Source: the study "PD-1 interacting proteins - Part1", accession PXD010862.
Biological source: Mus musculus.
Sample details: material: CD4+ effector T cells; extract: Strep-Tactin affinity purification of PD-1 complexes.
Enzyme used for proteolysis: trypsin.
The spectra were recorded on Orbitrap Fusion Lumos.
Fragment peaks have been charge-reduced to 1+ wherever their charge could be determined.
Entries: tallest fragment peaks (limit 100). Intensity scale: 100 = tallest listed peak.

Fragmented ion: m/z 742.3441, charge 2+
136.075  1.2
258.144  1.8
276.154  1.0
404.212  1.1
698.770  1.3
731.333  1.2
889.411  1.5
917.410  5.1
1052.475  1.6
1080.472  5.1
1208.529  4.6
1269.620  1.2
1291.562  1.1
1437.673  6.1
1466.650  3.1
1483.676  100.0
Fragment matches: 136.075: immonium Y; 258.144: y2-18; 276.154: y2; 404.212: y3; 731.333: b7; 889.411: a8; 917.410: b8; 1052.475: a9; 1080.472: b9; 1208.529: b10; 1483.676: prec
What it could be:
* SRAEAESWYQT[Formyl]K	very low